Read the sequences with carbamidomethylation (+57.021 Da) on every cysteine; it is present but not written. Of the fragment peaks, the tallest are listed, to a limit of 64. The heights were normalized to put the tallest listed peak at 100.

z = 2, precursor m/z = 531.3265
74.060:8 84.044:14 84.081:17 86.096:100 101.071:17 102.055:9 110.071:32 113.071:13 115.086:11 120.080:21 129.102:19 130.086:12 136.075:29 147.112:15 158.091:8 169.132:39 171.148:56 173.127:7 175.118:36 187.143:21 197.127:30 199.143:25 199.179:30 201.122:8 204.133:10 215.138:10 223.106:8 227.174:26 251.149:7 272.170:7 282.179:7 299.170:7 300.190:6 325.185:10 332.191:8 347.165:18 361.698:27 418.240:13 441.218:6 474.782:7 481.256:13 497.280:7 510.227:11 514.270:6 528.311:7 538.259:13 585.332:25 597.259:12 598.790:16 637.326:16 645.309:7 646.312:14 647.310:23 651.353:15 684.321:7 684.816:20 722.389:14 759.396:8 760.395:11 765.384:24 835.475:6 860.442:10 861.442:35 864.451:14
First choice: ILLHGPVGAGK
P(correct): 0.99
Also possible: n/a
Modifications: none; Elemental formula: C49H84N14O12; Residues whose order the peaks leave open: P6-V7, G8-A9
Ions assigned: 84.081 = immonium K-NH3, 86.096 = immonium L/I, 110.071 = immonium H, 129.102 = y1-H2O, 130.086 = y1-NH3, 147.112 = y1, 199.179 = a2, 204.133 = y2, 227.174 = b2, 325.185 = internal PVGA, 332.191 = y4, 361.698 = y8++, 418.240 = y9++, 474.782 = y10++, 528.311 = y6, 585.332 = y7, 722.389 = y8, 835.475 = y9
Likely also present: VPVQVAYER, 2+, precursor 530.79. Ions: 175.118 = y1, 197.127 = b2, 538.259 = y4, 637.326 = y5, 765.384 = y6, 864.451 = y7

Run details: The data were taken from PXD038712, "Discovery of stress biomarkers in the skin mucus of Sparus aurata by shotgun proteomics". Taxonomy: Sparus aurata. The sample: material: skin mucus; treatment: hypoxia. Digestion: trypsin. Instrument of acquisition: Q Exactive.